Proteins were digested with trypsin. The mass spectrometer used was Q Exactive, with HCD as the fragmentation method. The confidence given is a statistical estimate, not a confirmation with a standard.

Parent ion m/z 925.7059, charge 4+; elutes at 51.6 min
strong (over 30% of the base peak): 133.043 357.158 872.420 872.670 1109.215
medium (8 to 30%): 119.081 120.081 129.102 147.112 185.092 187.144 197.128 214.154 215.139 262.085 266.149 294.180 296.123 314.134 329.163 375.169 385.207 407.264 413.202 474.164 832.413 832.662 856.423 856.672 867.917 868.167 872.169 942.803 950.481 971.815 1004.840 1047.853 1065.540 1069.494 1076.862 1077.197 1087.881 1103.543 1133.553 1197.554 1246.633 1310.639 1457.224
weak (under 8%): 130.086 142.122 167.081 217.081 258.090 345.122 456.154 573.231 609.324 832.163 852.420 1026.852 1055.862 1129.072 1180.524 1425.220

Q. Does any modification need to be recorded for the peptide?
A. Yes, report carbamidomethylation on C3 and oxidation on M25.

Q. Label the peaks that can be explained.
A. 147.11: y1 +K; 294.18: y2 +F; 407.26: y3 +L; 609.32: y5 +SD; 1069.49: y9; 1197.55: y10 +Q; 1310.64: y11 +L; 852.42: y21+++; 942.80: y24+++ +GTI; 1457.22: y25++ +S; 971.82: y25+++; 1004.84: y26+++ +V; 1047.85: y27+++ +E; 1076.86: y28+++ +S; 1109.22: y29+++ +P; 832.16: y29++++; 872.17: y30++++ +C(+57.02); 215.14: b2 +LT; 375.17: b3 +C(+57.02); 129.10: y1-H2O; 130.09: y1-NH3; 1133.55: y10-CH4SO; 1180.52: y10-NH3; 1246.63: y11-CH4SO; 1425.22: y25-CH4SO++; 197.13: b2-H2O; 357.16: b3-H2O; 187.14: a2; 167.08: PS-H2O internal; 185.09: PS internal; 217.08: SE internal; 258.09: C(+57.02)P internal; 262.09: TC(+57.02) internal; 296.12: PSE-H2O internal; 314.13: PSE internal; 345.12: C(+57.02)PS internal; 413.20: PSEV internal; 474.16: C(+57.02)PSE internal; 120.08: imm(F); 133.04: imm(C(cam)); 832.41: y29++++ isotope; 832.66: y29++++ 2nd isotope; 872.42: y30++++ isotope; 872.67: y30++++ 2nd isotope; 1077.20: y28+++ isotope

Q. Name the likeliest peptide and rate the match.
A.
- LTC(+57.02)PSEVSGTILQEREFEANKLQGM(+15.99)QQSDLFK (99%)